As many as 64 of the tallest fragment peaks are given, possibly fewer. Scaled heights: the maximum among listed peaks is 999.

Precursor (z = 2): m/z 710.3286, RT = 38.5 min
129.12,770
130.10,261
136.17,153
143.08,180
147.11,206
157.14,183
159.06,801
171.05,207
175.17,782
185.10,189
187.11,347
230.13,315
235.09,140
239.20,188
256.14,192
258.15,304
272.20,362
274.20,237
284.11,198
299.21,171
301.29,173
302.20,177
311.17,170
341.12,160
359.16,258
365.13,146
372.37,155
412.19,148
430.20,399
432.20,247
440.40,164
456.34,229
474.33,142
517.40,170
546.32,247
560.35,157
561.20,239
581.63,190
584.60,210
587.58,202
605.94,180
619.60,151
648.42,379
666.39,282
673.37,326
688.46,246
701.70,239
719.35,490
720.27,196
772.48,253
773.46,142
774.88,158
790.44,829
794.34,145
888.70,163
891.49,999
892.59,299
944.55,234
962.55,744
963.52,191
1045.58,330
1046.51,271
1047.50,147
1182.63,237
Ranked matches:
- VGDWATAASEQER - confident
PTMs: none; Share of listed intensity explained: 46%; Bonds covered: 10 of 12; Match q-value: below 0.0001; Source protein: Dihydrodipicolinate synthase (MSMEG_0877, A0QQU1); Protein positions: 231-243; Taxon: Mycolicibacterium smegmatis; Observed mass: 1418.643 Da; Order taken from the database: V1-G2, Q11-E12
Fragment assignments:
129.12,770 <a2>
130.10,261 <?>
136.17,153 <?>
143.08,180 <?>
147.11,206 <?>
157.14,183 <b2>
159.06,801 <imm(W)>
171.05,207 <?>
175.17,782 <y1>
185.10,189 <?>
187.11,347 <?>
230.13,315 <?>
235.09,140 <?>
239.20,188 <?>
256.14,192 <?>
258.15,304 <?>
272.20,362 <b3>
274.20,237 <?>
284.11,198 <?>
299.21,171 <?>
301.29,173 <?>
302.20,177 <?>
311.17,170 <?>
341.12,160 <?>
359.16,258 <?>
365.13,146 <?>
372.37,155 <?>
412.19,148 <?>
430.20,399 <?>
432.20,247 <y3>
440.40,164 <?>
456.34,229 <?>
474.33,142 <?>
517.40,170 <?>
546.32,247 <?>
560.35,157 <?>
561.20,239 <y4>
581.63,190 <?>
584.60,210 <?>
587.58,202 <?>
605.94,180 <?>
619.60,151 <?>
648.42,379 <y5>
666.39,282 <?>
673.37,326 <?>
688.46,246 <?>
701.70,239 <?>
719.35,490 <y6>
720.27,196 <y6 iso1>
772.48,253 <b8>
773.46,142 <b8 iso1>
774.88,158 <?>
790.44,829 <y7>
794.34,145 <?>
888.70,163 <?>
891.49,999 <y8>
892.59,299 <y8 iso1>
944.55,234 <y9-H2O>
962.55,744 <y9>
963.52,191 <y9 iso1>
1045.58,330 <?>
1046.51,271 <?>
1047.50,147 <?>
1182.63,237 <?>

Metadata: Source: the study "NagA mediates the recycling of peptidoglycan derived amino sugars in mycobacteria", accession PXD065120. The sample under study is from Mycolicibacterium smegmatis. Recorded for this sample: material: whole cells; medium: Middlebrook 7H9; time: mid-exponential phase (OD600 0.8); genotype: wild type. Digestion: trypsin. Data acquired on Orbitrap Fusion. Fragments were measured at unit resolution, so match them within 0.5 m/z.